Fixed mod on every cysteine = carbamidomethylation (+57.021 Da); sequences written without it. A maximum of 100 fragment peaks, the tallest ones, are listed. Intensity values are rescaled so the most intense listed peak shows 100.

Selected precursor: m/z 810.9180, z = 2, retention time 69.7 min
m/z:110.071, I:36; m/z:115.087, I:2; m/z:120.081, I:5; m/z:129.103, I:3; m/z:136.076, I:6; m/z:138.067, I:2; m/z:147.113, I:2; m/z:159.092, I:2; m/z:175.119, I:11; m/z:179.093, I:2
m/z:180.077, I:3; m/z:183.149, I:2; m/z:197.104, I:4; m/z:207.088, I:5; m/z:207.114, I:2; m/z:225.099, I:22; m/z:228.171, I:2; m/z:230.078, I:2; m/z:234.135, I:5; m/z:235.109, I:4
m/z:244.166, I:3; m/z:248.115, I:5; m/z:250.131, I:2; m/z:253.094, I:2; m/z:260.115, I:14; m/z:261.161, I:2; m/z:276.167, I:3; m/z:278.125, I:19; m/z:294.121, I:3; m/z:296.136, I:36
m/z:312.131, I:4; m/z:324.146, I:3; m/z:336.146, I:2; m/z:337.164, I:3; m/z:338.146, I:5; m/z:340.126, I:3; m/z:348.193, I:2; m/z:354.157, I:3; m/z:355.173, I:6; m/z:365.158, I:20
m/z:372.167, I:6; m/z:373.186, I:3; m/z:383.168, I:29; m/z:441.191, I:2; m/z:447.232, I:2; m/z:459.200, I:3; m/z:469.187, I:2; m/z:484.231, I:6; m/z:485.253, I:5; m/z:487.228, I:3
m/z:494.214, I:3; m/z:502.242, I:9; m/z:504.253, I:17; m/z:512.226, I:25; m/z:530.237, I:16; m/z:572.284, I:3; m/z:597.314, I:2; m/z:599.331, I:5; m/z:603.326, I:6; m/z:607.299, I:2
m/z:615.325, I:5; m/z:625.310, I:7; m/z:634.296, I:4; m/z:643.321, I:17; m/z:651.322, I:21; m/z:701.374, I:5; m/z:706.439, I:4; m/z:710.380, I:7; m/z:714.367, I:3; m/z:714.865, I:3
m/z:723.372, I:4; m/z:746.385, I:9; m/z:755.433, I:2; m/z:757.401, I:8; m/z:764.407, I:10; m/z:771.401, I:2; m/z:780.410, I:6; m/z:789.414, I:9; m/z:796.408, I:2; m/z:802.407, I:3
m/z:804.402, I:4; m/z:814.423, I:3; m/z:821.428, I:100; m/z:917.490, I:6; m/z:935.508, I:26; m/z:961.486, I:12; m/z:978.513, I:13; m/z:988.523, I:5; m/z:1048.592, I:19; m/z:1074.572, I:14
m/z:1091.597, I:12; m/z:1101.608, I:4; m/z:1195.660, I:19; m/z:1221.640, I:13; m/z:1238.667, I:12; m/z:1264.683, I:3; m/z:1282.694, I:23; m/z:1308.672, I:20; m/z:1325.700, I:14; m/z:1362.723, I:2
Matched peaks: imm H 110.071, imm F 120.081, y1+ 175.119, int SH-CO 197.104, int SH-H2O 207.088, int SF-CO 207.114, int SH 225.099, int SF 235.109, int FL 261.161, y2+ 276.167, b3-H2O+ 278.125, int SHS-H2O 294.121, b3+ 296.136, int SHS 312.131, int SFL 348.193, int HSF-H2O 354.157, a4+ 355.173, b4-H2O+ 365.158, int HSF 372.167, y3-NH3+ 373.186, b4+ 383.168, y4+ 447.232, int SHSF 459.200, int HSFL 485.253, y5-NH3+ 487.228, a5+ 502.242, y5+ 504.253, b5-H2O+ 512.226, b5+ 530.237, a6+ 615.325, b6-H2O+ 625.310, y6-NH3+ 634.296, b6+ 643.321, y6+ 651.322, y13-NH3++ 723.372, y7+ 764.407, prec-NH3++ 802.407, y8-NH3+ 804.402, y8+ 821.428, y9-NH3+ 961.486, y9+ 978.513, y10-NH3+ 1074.572, y10+ 1091.597, y11-NH3+ 1221.640, y11+ 1238.667, y12-NH3+ 1308.672, y12+ 1325.700
Proposed peptides:
  ASHSFLR(cit)GLFGGNTR: 0.99
PTMs: citrullination on R7; Calculated monoisotopic mass: 1619.8168 Da; Precursor mass error: +2.8 ppm; Backbone bonds with an ion: 11 of 14; Protein match: Beta-soluble NSF attachment protein (NAPB, Q9H115); Protein positions: 23-37; Taxon: Homo sapiens; Measured neutral mass: 1619.821 Da; Order taken from the database: A1-H3, G12-N13

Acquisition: The sample analysed here came from Homo sapiens. Conditions of this sample: clinical group: histologically normal; time: adult; material: retina; extract: SDS-PAGE gel protein fractionation; method: gel fractionation, LTQ Orbitrap Elite; fraction: 18. The proteins had been digested by trypsin. Precursors were fragmented using HCD.